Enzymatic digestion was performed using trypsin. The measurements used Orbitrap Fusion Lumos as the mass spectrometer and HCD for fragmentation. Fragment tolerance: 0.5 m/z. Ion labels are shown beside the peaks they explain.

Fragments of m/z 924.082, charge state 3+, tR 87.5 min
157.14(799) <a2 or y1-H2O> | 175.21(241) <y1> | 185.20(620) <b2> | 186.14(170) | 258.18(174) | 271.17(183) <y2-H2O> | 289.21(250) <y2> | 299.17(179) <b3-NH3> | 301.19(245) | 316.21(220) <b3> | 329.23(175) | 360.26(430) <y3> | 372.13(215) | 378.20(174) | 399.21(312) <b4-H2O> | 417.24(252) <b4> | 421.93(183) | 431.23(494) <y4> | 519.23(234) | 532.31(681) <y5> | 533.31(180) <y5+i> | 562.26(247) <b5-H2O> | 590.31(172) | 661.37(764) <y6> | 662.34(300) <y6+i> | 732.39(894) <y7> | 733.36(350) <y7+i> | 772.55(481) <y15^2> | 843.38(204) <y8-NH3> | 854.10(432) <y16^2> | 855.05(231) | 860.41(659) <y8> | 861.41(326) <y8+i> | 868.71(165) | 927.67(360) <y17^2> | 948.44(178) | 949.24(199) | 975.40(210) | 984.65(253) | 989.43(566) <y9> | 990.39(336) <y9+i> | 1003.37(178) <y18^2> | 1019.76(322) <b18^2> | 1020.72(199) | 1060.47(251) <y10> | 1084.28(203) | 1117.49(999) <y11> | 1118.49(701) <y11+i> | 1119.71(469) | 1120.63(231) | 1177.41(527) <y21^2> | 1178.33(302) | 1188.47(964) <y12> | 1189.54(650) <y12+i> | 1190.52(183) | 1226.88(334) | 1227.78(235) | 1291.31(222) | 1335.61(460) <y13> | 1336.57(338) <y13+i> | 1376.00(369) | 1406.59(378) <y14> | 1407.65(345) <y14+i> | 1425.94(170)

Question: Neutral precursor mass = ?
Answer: 2769.224 Da = 3 × (m/z − 1.00728).

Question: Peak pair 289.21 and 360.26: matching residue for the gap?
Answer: Gap: 71.05 | Match: alanine (A) | Residue mass: 71.04

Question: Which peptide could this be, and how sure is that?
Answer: AIMTYVSC[Trioxidation]FYHAFAGAEQAETAANR
Estimated confidence: 0.85
Close rivals: another sequence or form (prob. 0.15)

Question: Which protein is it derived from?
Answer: Alpha-actinin-2 (ACTN2, P35609), residues 244 to 268 (not unique: other genes encoding it, 1).

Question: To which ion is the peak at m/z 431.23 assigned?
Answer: Ion y4 is the peak at m/z 431.23: the last 4 residues (AANR), charge 1+.

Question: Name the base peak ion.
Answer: m/z 1117.49, ion y11, the last 11 residues (GAEQAETAANR), charge 1+.

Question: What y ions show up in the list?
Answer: y1, y2, y3, y4, y5, y6, y7, y8, y9, y10, y11, y12, y13, y14, y15, y16, y17, y18 and y21.